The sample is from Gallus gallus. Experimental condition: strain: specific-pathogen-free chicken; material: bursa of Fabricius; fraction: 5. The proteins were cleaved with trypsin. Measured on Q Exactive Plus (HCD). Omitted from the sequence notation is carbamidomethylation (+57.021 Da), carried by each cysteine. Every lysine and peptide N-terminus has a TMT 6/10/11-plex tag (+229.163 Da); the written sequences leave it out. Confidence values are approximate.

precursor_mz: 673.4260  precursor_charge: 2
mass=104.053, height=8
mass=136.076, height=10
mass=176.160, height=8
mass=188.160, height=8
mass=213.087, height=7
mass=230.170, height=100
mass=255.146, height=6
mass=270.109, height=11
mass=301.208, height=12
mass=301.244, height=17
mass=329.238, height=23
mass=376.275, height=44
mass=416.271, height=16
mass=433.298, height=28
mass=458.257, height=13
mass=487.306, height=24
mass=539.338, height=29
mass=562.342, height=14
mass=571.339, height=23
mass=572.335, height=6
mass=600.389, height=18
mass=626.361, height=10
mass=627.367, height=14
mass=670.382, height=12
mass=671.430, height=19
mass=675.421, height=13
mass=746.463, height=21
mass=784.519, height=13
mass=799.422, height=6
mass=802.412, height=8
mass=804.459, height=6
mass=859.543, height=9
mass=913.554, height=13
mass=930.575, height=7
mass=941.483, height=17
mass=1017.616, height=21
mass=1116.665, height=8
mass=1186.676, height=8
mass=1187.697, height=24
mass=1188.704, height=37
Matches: {"VSAIALEGK": "confident"}
Modified residues: only the fixed ones | Chemical formula: C55[13C]8H110N12[15N]2O17 | Calculated monoisotopic mass: 1344.8382 Da | Precursor mass error: -0.6 ppm | Backbone bonds with an ion: 8 of 8 | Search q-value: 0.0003 | Protein match: Negative elongation factor complex member B (NELFB, Q5ZLK9) | Residues: 77-85 | Organism: Gallus gallus | Measured neutral mass: 1344.837 Da
Peak annotations: whole tag at 230.170, a1 at 301.244, b1 at 329.238, y1 at 376.275, b2 at 416.271, y2 at 433.298, b3 at 487.306, y3 at 562.342, b4 at 600.389, b5 at 671.430, y4 at 675.421, y5 at 746.463, b6 at 784.519, y6 at 859.543, b7 at 913.554, y7 at 930.575, y8 at 1017.616